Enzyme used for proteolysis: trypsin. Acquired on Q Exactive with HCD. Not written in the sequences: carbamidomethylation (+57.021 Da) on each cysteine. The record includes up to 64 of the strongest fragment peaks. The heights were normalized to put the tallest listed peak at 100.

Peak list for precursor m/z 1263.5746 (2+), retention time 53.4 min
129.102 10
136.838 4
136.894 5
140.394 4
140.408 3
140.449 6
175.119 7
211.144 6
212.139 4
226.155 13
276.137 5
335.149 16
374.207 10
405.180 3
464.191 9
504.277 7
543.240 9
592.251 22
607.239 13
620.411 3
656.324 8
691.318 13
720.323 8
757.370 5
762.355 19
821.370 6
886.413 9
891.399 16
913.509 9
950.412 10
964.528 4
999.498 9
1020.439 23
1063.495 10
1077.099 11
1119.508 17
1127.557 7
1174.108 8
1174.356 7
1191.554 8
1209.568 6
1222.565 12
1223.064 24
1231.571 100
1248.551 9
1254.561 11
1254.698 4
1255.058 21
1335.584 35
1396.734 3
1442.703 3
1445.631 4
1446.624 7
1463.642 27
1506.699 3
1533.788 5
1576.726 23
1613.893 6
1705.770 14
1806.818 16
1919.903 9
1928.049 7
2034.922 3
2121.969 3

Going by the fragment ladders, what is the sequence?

Charge 2+ and m/z 1263.5746 put the neutral mass of the precursor at 2525.135 Da.

Starting from water plus a proton (19.018), the y series reads from the C-terminus:
y1 175.119: +156.101 = R
y2 335.149: +160.030 = C(+57.02)
y3 464.191: +129.042 = E
y4 592.251: +128.060 = Q
y5 691.318: +99.067 = V
y6 762.355: +71.037 = A
y7 891.399: +129.044 = E
y8 1020.439: +129.040 = E
y9 1119.508: +99.069 = V
y10 1248.551: +129.043 = E
y11 1335.584: +87.033 = S
y12 1463.642: +128.058 = Q
y13 1576.726: +113.084 = L/I
y14 1705.770: +129.044 = possibly E
y15 1806.818: +101.048 = T
y16 1919.903: +113.085 = L/I
y17 2034.922: +115.019 = D
y18 2121.969: +87.047 = S
From the final y ion to the whole peptide (MH+): 404.17 = a gap that this step does not resolve

Beginning at a proton (1.007), read the b ions from the N-terminus:
b2 276.137: +275.130 = a gap that could be F + Q, or K + M(+15.99)
b3 405.180: +129.043 = E
b5 607.239: +202.059 = a gap that could be A + M, or D + S
b6 720.323: +113.084 = L/I
b7 821.370: +101.047 = T
b8 950.412: +129.042 = possibly E
b9 1063.495: +113.083 = L/I
b10 1191.554: +128.059 = Q
b(n) 1506.699: +315.145 = a gap that this step does not resolve

Together the steps give [275.130]ESDLT[129.042]LQSEVEEAVQECR, with each open stretch written as its mass. L stands for leucine or isoleucine, which have the same mass.

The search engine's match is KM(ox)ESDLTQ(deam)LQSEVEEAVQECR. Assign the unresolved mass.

275.130 Da is KM(ox), whose residues add up to 275.130.
129.042 Da is Q(deam), whose residues add up to 129.043.
Peptide mass: 2525.126 Da (calculated).

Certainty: very strong
Fragment ions:
175.12 y1
212.14 b2-CH4SO
276.14 b2
335.15 y2
405.18 b3
464.19 y3
543.24 b5-CH4SO
592.25 y4
607.24 b5
656.32 b6-CH4SO
691.32 y5
720.32 b6
757.37 b7-CH4SO
762.36 y6
821.37 b7
886.41 b8-CH4SO
891.40 y7
950.41 b8
999.50 b9-CH4SO
1020.44 y8
1063.50 b9
1119.51 y9
1127.56 b10-CH4SO
1191.55 b10
1231.57 precursor-CH4SO++
1248.55 y10
1254.56 precursor-H2O++
1255.06 precursor-NH3++
1335.58 y11
1442.70 b13-CH4SO
1445.63 y12-H2O
1446.62 y12-NH3
1463.64 y12
1506.70 b13
1576.73 y13
1705.77 y14
1806.82 y15
1919.90 y16
2034.92 y17
2121.97 y18